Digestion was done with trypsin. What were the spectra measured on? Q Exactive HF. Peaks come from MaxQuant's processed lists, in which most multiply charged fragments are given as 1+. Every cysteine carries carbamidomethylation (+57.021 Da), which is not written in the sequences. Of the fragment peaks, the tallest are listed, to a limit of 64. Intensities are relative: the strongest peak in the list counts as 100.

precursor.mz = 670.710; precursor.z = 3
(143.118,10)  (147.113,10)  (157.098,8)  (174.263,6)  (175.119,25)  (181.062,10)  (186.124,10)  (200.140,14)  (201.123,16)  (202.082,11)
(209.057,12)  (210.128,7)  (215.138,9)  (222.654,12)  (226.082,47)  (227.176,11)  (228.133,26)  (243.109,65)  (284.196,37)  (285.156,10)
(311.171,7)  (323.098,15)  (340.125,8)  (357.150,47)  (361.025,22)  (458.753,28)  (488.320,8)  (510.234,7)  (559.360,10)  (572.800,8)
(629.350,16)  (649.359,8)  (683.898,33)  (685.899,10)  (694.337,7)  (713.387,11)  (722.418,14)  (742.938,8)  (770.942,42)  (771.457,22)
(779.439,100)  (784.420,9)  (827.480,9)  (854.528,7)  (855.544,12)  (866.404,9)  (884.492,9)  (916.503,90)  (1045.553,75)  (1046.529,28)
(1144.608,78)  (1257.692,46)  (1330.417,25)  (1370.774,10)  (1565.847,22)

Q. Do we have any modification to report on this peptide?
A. None.

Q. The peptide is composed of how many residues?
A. Number of residues: 18.

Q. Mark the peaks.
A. 175.12 = y1 | 488.32 = y4 | 559.36 = y5 | 722.42 = y6 | 779.44 = y7 | 916.50 = y8 | 458.75 = y8++ | 1045.55 = y9 | 1144.61 = y10 | 572.80 = y10++ | 1257.69 = y11 | 629.35 = y11++ | 1370.77 = y12 | 685.90 = y12++ | 770.94 = y14++ | 827.48 = y15++ | 243.11 = b2 | 357.15 = b3 | 226.08 = b2-NH3 | 340.13 = b3-NH3 | 510.23 = b5-NH3 | 200.14 = internal-NI-CO | 201.12 = internal-TV | 227.18 = internal-LL | 228.13 = internal-NI | 284.20 = internal-IGL | 285.16 = internal-NIG

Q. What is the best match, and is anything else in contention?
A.
1. NQNIGLLLVEHGYATVIR, probability 0.99

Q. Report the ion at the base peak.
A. Ion: y7. m/z: 779.439. Corresponds to the last 7 residues (GYATVIR), charge 1+.